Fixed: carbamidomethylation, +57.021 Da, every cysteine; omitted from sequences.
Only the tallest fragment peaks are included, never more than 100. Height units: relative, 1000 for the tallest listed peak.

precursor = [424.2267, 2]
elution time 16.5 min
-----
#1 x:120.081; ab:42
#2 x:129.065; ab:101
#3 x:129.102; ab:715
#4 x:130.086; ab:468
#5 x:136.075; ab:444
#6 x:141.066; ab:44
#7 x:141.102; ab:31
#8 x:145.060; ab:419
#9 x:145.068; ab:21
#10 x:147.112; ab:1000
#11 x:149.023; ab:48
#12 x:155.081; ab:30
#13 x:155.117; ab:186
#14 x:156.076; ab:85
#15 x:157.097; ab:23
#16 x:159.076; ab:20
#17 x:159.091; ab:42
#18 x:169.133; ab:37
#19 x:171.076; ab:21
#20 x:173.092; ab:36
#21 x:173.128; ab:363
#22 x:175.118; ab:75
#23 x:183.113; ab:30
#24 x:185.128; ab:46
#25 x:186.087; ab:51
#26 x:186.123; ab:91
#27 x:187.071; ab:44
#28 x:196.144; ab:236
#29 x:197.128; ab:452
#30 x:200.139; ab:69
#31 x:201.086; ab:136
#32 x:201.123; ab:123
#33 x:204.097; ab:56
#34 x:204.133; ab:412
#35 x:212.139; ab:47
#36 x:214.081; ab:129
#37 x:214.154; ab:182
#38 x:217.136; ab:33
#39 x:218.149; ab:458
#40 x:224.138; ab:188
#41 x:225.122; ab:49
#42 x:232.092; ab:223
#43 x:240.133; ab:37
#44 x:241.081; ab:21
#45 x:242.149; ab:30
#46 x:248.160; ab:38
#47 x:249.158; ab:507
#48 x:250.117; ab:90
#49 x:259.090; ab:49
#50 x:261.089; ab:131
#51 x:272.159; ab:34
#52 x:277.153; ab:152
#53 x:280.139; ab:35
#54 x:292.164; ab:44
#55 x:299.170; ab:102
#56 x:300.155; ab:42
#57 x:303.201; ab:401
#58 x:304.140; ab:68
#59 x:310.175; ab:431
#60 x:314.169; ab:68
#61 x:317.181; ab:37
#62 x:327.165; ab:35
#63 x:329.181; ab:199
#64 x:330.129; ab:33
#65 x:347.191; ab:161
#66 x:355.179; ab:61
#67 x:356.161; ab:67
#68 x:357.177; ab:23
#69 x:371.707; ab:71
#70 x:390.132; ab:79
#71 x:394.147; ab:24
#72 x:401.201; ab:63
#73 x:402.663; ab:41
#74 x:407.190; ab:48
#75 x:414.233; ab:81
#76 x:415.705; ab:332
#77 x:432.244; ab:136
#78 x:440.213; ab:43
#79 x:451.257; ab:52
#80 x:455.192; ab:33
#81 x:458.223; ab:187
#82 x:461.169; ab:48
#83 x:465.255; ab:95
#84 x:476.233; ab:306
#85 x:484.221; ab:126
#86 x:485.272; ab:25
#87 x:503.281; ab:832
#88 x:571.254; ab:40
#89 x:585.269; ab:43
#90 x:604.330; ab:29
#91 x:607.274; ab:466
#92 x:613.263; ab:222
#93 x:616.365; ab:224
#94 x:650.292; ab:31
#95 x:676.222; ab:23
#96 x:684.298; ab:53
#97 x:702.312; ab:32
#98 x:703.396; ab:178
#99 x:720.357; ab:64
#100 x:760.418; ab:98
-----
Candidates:
1. SGSIAEVGK [99%]
PTMs: none; Molecular formula: C35H62N10O14; Calculated mass: 846.4447 Da; Mass error: -6.9 ppm; Intensity explained: 42%; Backbone bonds with an ion: 8 of 8; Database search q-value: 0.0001; Taxon: Mus musculus; Observed mass: 846.439 Da; Residues the ladder does not order: none
Ions assigned: y1 = 147.112; y2 = 204.133; y3 = 303.201; y4 = 432.244; y5 = 503.281; y6 = 616.365; y7 = 703.396; y8 = 760.418; b2 = 145.060; b3 = 232.092; y1-H2O = 129.102; y1-NH3 = 130.086; y2-H2O = 186.123; y4-H2O = 414.233; y5-H2O = 485.272; y8-H2O^2+ = 371.707; b3-H2O = 214.081; b4-H2O = 327.165; a3 = 204.097; int(SIA) = 272.159; int(AEV) = 300.155; int(IAE) = 314.169; int(GSIA) = 329.181; int(AEVG) = 357.177; int(SIAE) = 401.201
Likely interfering peptide: QLMEEAK (2+, m/z 424.71): y2 = 218.149; b2 = 242.149; y3 = 347.191; y4 = 476.233; y5 = 607.274; b6 = 702.312; y6 = 720.357

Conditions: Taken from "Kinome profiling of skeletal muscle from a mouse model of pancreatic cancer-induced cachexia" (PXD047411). Species: Mus musculus. Enzyme: trypsin. MS/MS on Q Exactive HF, fragmentation by HCD.